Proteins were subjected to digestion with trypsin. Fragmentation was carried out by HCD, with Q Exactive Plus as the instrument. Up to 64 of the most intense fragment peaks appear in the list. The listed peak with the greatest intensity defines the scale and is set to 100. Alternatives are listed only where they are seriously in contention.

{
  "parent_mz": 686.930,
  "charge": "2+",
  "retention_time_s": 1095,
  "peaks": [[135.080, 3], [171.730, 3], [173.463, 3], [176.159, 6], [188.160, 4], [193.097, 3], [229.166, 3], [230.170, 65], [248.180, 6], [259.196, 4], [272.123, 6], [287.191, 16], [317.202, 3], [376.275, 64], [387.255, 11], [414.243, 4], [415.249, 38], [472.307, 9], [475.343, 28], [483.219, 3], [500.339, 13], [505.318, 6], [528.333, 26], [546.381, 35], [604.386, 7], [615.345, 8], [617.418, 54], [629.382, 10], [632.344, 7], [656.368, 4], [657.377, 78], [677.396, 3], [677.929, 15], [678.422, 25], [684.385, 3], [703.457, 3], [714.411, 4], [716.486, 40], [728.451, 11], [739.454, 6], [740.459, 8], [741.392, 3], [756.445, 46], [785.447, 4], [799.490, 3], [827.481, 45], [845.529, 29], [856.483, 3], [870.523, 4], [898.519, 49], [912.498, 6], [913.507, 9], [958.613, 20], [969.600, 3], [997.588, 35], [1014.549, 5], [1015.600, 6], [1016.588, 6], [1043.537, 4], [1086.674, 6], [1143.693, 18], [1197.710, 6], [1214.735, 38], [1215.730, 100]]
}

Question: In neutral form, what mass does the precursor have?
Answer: Computed: 1371.845 Da. Method: (m/z − 1.00728) × 2.

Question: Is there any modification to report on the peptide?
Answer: Yes. Modification entry: a TMT 6/10/11-plex tag on the N-terminus and a TMT 6/10/11-plex tag on K9.

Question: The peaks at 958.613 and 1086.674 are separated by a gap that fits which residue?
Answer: The distance between the peaks is 128.061, which fits the residue mass of glutamine (Q), 128.059.

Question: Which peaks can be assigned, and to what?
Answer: 376.275 is y1 +K[+229.1629], 475.343 is y2 +V, 546.381 is y3 +A, 617.418 is y4 +A, 716.486 is y5 +V, 845.529 is y6 +E, 958.613 is y7 +L, 1086.674 is y8 +Q, 287.191 is b1 +[+229.1629]-G, 415.249 is b2 +Q, 528.333 is b3 +L, 657.377 is b4 +E, 756.445 is b5 +V, 827.481 is b6 +A, 898.519 is b7 +A, 997.588 is b8 +V, 259.196 is a1, 387.255 is a2, 500.339 is a3, 629.382 is a4, 728.451 is a5, 799.490 is a6, 870.523 is a7, 677.929 is precursor-H2O^2+, 678.422 is precursor-NH3^2+, 230.170 is intact tag

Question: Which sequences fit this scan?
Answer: [+229.1629]-GQLEVAAVK[+229.1629], 99%

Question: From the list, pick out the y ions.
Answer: y1, y2, y3, y4, y5, y6, y7 and y8.

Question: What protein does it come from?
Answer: Mitochondrial heat shock protein 60-like protein (CTHT_0006080, G0RYB3, Chaetomium thermophilum), residues 295 to 303.